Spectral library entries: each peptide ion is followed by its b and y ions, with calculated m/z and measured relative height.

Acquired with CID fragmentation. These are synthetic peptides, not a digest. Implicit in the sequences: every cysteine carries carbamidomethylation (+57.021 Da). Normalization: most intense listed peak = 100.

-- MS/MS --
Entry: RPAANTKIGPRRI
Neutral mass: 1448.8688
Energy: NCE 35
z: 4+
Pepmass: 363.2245
(739.421,1) (b7)
(711.462,1) (y6)
(647.391,10) (y12++)
(611.326,8) (b6)
(598.865,10) (y11++)
(598.378,1) (y5)
(563.346,11) (y10++)
(541.357,1) (y4)
(527.828,31) (y9++)
(510.278,43) (b5)
(470.806,100) (y8++)
(455.267,8) (b9++)
(444.304,1) (y3)
(440.265,12) (b12+++)
(431.930,50) (y12+++)
(426.756,17) (b8++)
(420.282,54) (y7++)
(399.579,6) (y11+++)
(396.235,35) (b4)
(388.232,3) (b11+++)
(375.900,5) (y10+++)
(370.214,4) (b7++)
(356.235,57) (y6++)
(352.221,20) (y9+++)
(325.198,61) (b3)
(314.207,27) (y8+++)
(306.167,5) (b6++)
(303.847,1) (b9+++)
(299.693,45) (y5++)
(288.203,3) (y2)
(284.840,4) (b8+++)
(280.524,4) (y7+++)
(271.182,2) (y4++)
(255.643,2) (b5++)
(254.161,19) (b2)
(247.145,1) (b7+++)
(222.656,1) (y3++)
(198.621,2) (b4++)
(181.124,1) (y4+++)
(163.103,1) (b3++)
(148.773,1) (y3+++)
(132.102,1) (y1)
(127.584,1) (b2++)

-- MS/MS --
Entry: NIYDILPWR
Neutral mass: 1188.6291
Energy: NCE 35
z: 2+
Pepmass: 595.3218
(1075.594,1) (y8)
(1015.525,4) (b8)
(962.509,100) (y7)
(829.445,1) (b7)
(799.446,20) (y6)
(732.393,49) (b6)
(684.419,11) (y5)
(619.309,25) (b5)
(571.335,47) (y4)
(538.300,9) (y8++)
(506.225,17) (b4)
(481.758,5) (y7++)
(458.251,69) (y3)
(400.227,1) (y6++)
(391.198,13) (b3)
(361.198,4) (y2)
(286.171,3) (y4++)
(228.134,22) (b2)
(175.119,4) (y1)

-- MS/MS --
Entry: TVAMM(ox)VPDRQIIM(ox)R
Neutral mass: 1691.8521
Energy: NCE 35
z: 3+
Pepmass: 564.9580
(1145.544,1) (b10)
(1044.562,1) (y8)
(1017.486,1) (b9)
(861.384,1) (b8)
(832.482,1) (y6)
(796.409,1) (y13++)
(746.875,100) (y12++)
(711.357,7) (y11++)
(686.360,1) (b12++)
(676.381,1) (y5)
(649.305,1) (b6)
(645.836,3) (y10++)
(629.818,1) (b11++)
(573.276,1) (b10++)
(572.319,1) (y9++)
(550.236,1) (b5)
(548.323,3) (y4)
(522.785,4) (y8++)
(509.246,1) (b9++)
(474.258,1) (y7++)
(435.238,1) (y3)
(416.745,1) (y6++)
(403.201,1) (b4)
(322.154,1) (y2)
(272.160,1) (b3)
(218.123,1) (y3++)
(201.123,5) (b2)
(175.119,1) (y1)

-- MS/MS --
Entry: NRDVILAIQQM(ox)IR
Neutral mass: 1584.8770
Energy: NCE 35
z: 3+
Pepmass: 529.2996
(1151.653,1) (b10)
(1023.595,3) (b9)
(988.561,1) (y8)
(895.536,14) (b8)
(875.477,8) (y7)
(804.440,17) (y6)
(782.452,70) (b7)
(736.424,1) (y12++)
(711.415,19) (b6)
(706.390,51) (b12++)
(691.356,74) (y5)
(658.374,4) (y11++)
(649.848,40) (b11++)
(598.331,21) (b5)
(576.330,24) (b10++)
(563.297,72) (y4)
(551.326,1) (y9++)
(512.301,37) (b9++)
(494.784,16) (y8++)
(485.247,10) (b4)
(448.272,100) (b8++)
(438.242,19) (y7++)
(435.238,31) (y3)
(402.723,30) (y6++)
(391.730,60) (b7++)
(386.178,2) (b3)
(356.211,11) (b6++)
(346.181,17) (y5++)
(299.669,1) (b5++)
(288.203,20) (y2)
(282.152,3) (y4++)
(271.151,2) (b2)
(243.127,2) (b4++)
(218.123,1) (y3++)
(193.593,1) (b3++)
(175.119,12) (y1)

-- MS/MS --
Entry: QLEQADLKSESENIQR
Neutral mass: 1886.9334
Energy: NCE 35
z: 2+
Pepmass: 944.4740
(1759.882,1) (y15)
(1713.829,2) (b15)
(1646.798,4) (y14)
(1585.770,2) (b14)
(1517.755,6) (y13)
(1472.686,1) (b13)
(1389.697,15) (y12)
(1358.643,5) (b12)
(1318.660,25) (y11)
(1229.601,1) (b11)
(1203.633,82) (y10)
(1142.569,7) (b10)
(1090.549,47) (y9)
(1013.526,2) (b9)
(962.454,100) (y8)
(926.494,66) (b8)
(880.445,6) (y15++)
(875.422,18) (y7)
(857.418,2) (b15++)
(823.903,17) (y14++)
(798.399,11) (b7)
(793.389,1) (b14++)
(759.381,13) (y13++)
(746.379,35) (y6)
(736.847,1) (b13++)
(695.352,4) (y12++)
(685.315,11) (b6)
(659.833,7) (y11++)
(659.347,7) (y5)
(615.304,1) (b11++)
(602.320,10) (y10++)
(570.288,2) (b5)
(545.778,1) (y9++)
(530.305,19) (y4)
(507.267,1) (b9++)
(499.251,1) (b4)
(416.262,2) (y3)
(371.193,4) (b3)
(303.178,3) (y2)

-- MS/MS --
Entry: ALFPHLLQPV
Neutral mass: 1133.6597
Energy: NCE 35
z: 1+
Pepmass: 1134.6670
(1063.630,1) (y9)
(1017.588,3) (b9)
(950.546,4) (y8)
(920.535,100) (b8)
(803.477,9) (y7)
(792.477,26) (b7)
(706.425,3) (y6)
(679.393,14) (b6)
(569.366,1) (y5)
(566.309,3) (b5)
(456.282,1) (y4)
(343.198,1) (y3)